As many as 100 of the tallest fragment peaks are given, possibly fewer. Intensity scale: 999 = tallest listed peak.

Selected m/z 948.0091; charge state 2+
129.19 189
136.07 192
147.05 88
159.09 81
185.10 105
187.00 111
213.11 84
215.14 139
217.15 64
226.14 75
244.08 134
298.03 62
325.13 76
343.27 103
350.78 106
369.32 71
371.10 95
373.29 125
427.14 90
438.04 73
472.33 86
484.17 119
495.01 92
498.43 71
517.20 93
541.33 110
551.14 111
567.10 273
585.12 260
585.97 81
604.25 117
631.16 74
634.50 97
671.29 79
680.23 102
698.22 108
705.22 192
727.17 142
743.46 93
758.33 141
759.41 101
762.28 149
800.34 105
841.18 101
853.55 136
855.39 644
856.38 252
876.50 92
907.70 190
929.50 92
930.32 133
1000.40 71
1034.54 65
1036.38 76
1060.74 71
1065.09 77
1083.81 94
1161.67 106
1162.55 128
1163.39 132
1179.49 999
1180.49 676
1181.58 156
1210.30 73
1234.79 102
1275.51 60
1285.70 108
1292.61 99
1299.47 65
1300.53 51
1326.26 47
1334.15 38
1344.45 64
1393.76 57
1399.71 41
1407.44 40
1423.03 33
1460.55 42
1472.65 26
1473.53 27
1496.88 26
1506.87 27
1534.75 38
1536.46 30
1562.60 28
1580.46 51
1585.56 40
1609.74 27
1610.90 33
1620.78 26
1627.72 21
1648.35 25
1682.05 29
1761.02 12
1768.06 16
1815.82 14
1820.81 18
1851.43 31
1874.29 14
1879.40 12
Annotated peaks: 147.05 -> y1, 187.00 -> a2, 215.14 -> b2, 217.15 -> y2-17, 373.29 -> b4, 484.17 -> b5-18, 585.12 -> b6-18, 585.97 -> b6-18 iso1, 604.25 -> y6, 698.22 -> b7-18, 758.33 -> y8, 841.18 -> y17^2, 855.39 -> y9, 856.38 -> y9 iso1, 1162.55 -> y12-17, 1179.49 -> y12, 1180.49 -> y12 iso1, 1292.61 -> y13, 1393.76 -> y14, 1609.74 -> y16, 1610.90 -> y16 iso1
Possible peptides: {"TLASETIPNLPPGGELASK": 0.99}
Chemical formula: C83H139N21O29 | Calculated mass: 1894.0048 Da | Explained intensity: 41% | Bonds covered: 10 of 18 | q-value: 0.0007 | Precursor neutral mass: 1894.004 Da | Residues the ladder does not order: T1-L2, P8-L10, P12-G13, G14-S18

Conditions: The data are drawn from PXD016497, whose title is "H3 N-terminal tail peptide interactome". Organism(s): Xenopus laevis. Conditions of this sample: material: egg extract; extract: biotinylated H3.3 N-terminal tail peptide pull-down, streptavidin beads. Digested with trypsin. Tandem mass spectra were obtained on Orbitrap Fusion by means of HCD fragmentation. MS2 resolution: low (0.5 m/z tolerance).